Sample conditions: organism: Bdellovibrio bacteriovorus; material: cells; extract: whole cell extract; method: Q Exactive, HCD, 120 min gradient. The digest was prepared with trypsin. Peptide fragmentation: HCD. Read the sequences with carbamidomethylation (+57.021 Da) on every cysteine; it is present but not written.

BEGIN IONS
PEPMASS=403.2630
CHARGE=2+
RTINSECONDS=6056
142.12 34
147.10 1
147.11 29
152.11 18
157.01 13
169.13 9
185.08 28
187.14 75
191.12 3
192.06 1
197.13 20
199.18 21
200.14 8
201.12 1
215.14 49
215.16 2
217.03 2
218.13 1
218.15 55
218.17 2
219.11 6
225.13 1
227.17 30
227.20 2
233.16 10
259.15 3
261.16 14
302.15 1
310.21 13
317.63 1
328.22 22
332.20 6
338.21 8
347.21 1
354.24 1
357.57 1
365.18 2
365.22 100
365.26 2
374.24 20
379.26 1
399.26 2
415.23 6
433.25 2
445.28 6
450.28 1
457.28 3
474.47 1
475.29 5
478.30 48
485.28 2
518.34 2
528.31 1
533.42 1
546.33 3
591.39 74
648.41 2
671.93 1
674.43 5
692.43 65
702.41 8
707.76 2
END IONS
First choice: LTLIFAK
Reliability: very high, 99%
Modifications: none
Chemical formula: C40H68N8O9
Explained intensity: 81%
Bonds covered: 6 of 6
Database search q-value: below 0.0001
Source protein: Lipoprotein (B9G79_05875, A0A1Z3N6N8)
Protein positions: 106-112
Species: Bdellovibrio bacteriovorus
Peak identities:
147.11 y(1)
187.14 a(2)
191.12 FA-CO internal
197.13 b(2)-H2O
199.18 LI-CO internal
200.14 y(2)-H2O
201.12 y(2)-NH3
215.14 b(2)
218.15 y(2)
219.11 FA internal
227.17 LI internal
233.16 IF-CO internal
261.16 IF internal
310.21 b(3)-H2O
328.22 b(3)
332.20 IFA internal
338.21 y(6)-NH3++
347.21 y(3)-H2O
365.22 y(3)
374.24 LIF internal
445.28 LIFA internal
475.29 TLIF internal
478.30 y(4)
591.39 y(5)
674.43 y(6)-H2O
692.43 y(6)